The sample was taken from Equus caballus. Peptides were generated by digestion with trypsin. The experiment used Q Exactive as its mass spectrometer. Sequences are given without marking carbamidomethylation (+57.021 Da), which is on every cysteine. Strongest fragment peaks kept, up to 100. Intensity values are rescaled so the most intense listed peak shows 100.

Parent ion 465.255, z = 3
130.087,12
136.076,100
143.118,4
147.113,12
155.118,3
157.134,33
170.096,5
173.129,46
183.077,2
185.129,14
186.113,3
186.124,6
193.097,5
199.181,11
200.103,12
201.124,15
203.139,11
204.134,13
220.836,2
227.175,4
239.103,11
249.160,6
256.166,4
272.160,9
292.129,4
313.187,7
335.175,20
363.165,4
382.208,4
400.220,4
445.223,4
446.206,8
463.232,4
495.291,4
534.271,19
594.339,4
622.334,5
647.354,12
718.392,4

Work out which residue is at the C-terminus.
K, that is, lysine.

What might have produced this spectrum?
TVAIAGYALAQMGK
Confidence: 0.99

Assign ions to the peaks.
136.076 → immonium Y
173.129 → a2
157.134 → int. AI-CO
335.175 → y3
534.271 → y5
201.124 → b2
185.129 → int. AI
204.134 → y2
147.113 → y1
130.087 → y1-NH3
200.103 → int. AQ
647.354 → y6
272.160 → b3
446.206 → y4-NH3
313.187 → int. LAQ
186.124 → y2-H2O
292.129 → int. AGY
256.166 → int. AIA
718.392 → y7
363.165 → int. AGYA
495.291 → b6-H2O
445.223 → y4-H2O
463.232 → y4

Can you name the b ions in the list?
b2 and b3.